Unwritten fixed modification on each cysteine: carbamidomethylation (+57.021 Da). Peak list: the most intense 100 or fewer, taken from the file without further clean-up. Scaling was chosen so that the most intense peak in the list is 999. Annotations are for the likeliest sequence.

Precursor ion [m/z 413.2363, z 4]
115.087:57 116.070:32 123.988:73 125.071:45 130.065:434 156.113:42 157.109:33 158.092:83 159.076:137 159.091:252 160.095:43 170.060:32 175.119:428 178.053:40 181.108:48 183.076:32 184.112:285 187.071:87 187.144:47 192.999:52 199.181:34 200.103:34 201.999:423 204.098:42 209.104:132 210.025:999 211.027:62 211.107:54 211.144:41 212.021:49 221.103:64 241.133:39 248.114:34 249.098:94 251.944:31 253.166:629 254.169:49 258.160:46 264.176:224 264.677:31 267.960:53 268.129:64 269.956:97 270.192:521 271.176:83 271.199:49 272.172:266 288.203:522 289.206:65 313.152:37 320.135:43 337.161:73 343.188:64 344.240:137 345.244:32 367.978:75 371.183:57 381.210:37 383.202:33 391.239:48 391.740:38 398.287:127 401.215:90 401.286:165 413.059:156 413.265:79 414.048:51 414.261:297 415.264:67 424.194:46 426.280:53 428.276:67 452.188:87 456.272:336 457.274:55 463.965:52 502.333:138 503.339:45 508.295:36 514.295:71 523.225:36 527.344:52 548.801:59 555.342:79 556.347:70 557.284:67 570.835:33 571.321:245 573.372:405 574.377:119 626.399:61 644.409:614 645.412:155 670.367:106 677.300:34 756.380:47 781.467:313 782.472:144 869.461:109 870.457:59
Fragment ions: 175.119 -> y1 +R; 288.203 -> y2 +L; 401.286 -> y3 +I; 502.333 -> y4 +T; 573.372 -> y5 +A; 644.409 -> y6 +A; 781.467 -> y7 +H; 391.239 -> y7(2+); 270.192 -> b2 +LR; 456.272 -> b3 +W; 555.342 -> b4 +V; 670.367 -> b5 +D; 869.461 -> b7 +AQ; 157.109 -> y1-H2O; 158.092 -> y1-NH3; 271.176 -> y2-NH3; 626.399 -> y6-H2O; 253.166 -> b2-NH3; 428.276 -> a3; 527.344 -> a4; 159.076 -> internal DA-CO; 181.108 -> internal HA-CO; 187.071 -> internal DA; 200.103 -> internal AQ; 209.104 -> internal HA; 337.161 -> internal AQH; 343.188 -> internal RW; 452.188 -> internal DAQH; 557.284 -> internal RWVD; 159.091 -> W immonium; 160.095 -> W immonium isotope; 254.169 -> b2-NH3 isotope; 289.206 -> y2 isotope; 391.740 -> y7(2+) isotope; 457.274 -> b3 isotope; 503.339 -> y4 isotope; 574.377 -> y5 isotope; 645.412 -> y6 isotope; 782.472 -> y7 isotope; 870.457 -> b7 isotope
Best match: LRWVDAQHAATILR
Match probability: 99%
Next best: nothing close
Monoisotopic mass: 1648.9162 Da
Error: -0.0 ppm
Matched intensity: 52%
Cleavages seen: 11 of 13
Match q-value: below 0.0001
Protein match: Large ribosomal subunit protein bL21m (LtaPh_1407700, A0A640KH80)
Location: 104-117
Protein's organism: Leishmania tarentolae
Residues whose order the peaks leave open: L1-R2, A6-Q7

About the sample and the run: The study covers Leishmania tarentolae and Trypanosoma cruzi cruzi. Enzyme used for proteolysis: trypsin. Peptides were fragmented with HCD and the spectra were recorded on Q Exactive.